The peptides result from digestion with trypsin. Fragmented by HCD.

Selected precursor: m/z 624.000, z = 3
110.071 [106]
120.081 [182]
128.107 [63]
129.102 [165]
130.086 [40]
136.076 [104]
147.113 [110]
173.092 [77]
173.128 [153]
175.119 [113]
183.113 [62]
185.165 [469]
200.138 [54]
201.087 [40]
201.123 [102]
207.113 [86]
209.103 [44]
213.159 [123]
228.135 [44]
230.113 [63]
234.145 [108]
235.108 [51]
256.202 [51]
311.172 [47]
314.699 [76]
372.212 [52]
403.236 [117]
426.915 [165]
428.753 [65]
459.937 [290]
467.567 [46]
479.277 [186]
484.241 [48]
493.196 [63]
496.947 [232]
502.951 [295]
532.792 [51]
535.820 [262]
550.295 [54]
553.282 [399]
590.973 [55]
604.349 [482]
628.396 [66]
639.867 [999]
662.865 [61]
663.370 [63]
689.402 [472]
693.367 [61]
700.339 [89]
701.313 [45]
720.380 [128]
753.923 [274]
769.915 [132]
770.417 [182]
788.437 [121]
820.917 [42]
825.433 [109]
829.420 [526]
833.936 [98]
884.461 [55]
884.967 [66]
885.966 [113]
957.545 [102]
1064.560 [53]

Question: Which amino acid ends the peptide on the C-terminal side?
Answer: Arginine, written R.

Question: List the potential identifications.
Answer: VIC[Trioxidation]EVAHITLDRSPLR
Certainty: probable, 90%

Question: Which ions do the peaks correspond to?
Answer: 110.07 (H immonium) | 175.12 (y1) | 185.17 (a2) | 209.10 (int. AH) | 213.16 (b2) | 228.14 (y4-NH3++) | 314.70 (y5++) | 372.21 (y6++) | 428.75 (y7++) | 479.28 (y8++) | 493.20 (b4) | 502.95 (y13+++) | 535.82 (y9++) | 553.28 (y14+++) | 590.97 (y15+++) | 604.35 (y10++) | 639.87 (y11++) | 689.40 (y12++) | 753.92 (y13++) | 829.42 (y14++) | 885.97 (y15++) | 957.55 (y8)